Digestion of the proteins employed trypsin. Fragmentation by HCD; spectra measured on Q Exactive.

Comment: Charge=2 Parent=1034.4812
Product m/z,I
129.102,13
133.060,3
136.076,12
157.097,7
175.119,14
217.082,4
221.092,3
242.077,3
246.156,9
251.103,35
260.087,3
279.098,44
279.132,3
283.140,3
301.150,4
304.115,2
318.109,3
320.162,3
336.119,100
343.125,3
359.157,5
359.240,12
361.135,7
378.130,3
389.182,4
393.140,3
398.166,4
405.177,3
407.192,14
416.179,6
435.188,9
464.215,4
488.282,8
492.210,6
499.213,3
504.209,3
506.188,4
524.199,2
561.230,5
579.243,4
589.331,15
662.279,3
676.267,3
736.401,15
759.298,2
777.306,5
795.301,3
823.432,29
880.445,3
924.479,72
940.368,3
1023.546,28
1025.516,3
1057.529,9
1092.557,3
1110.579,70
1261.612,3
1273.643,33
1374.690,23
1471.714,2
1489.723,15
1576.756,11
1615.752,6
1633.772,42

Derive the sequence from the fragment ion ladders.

Precursor (2+) at m/z 1034.4812: neutral mass 2066.948 Da.

y ladder, starting at 19.018 for water plus a proton, read from the C-terminus:
y1 175.119: +156.101 = R
y2 246.156: +71.037 = A
y3 359.240: +113.084 = L/I
y4 488.282: +129.042 = E
y5 589.331: +101.049 = T
y6 736.401: +147.070 = F
y7 823.432: +87.031 = S
y8 924.479: +101.047 = T
y9 1023.546: +99.067 = V
y10 1110.579: +87.033 = S
y11 1273.643: +163.064 = Y
y12 1374.690: +101.047 = T
y13 1489.723: +115.033 = D
y14 1576.756: +87.033 = S
y15 1633.772: +57.016 = G
What remains between the final y ion and the whole peptide (MH+)? 434.18 = a gap of unknown composition

b series, N-terminal end first, starting from the mass of a proton (1.007):
b2 279.098: +278.091 = a gap (could be D + Y, or F + M, or M + M(+15.99), in either order)
b3 336.119: +57.021 = G
b4 435.188: +99.069 = V
b5 492.210: +57.022 = G
b6 579.243: +87.033 = S

Partial sequence: <gap 278.091>GVGSDTYSVTSFTELAR. Any L could be I.

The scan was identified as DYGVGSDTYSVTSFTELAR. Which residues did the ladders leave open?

The gap of 278.091 is DY, calculated 278.090.
Total: 2066.943 Da calculated, 2066.948 Da from the precursor.

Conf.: 99%
Matched peaks: 129.102 -> int(GV-CO), 136.076 -> immonium Y, 157.097 -> int(GV), 175.119 -> y1, 217.082 -> int(DT), 221.092 -> int(YG), 242.077 -> int(GSD-H2O), 246.156 -> y2, 251.103 -> a2, 260.087 -> int(GSD), 279.098 -> b2, 301.150 -> int(GVGS), 304.115 -> int(SDT), 318.109 -> b3-H2O, 320.162 -> int(YGV), 336.119 -> b3, 359.157 -> int(VGSD), 359.240 -> y3, 361.135 -> int(GSDT), 407.192 -> a4, 435.188 -> b4, 464.215 -> a5, 488.282 -> y4, 492.210 -> b5, 561.230 -> b6-H2O, 579.243 -> b6, 589.331 -> y5, 736.401 -> y6, 777.306 -> b8-H2O, 823.432 -> y7, 924.479 -> y8, 940.368 -> b9-H2O, 1023.546 -> y9, 1110.579 -> y10, 1273.643 -> y11, 1374.690 -> y12, 1471.714 -> y13-H2O, 1489.723 -> y13, 1576.756 -> y14, 1615.752 -> y15-H2O, 1633.772 -> y15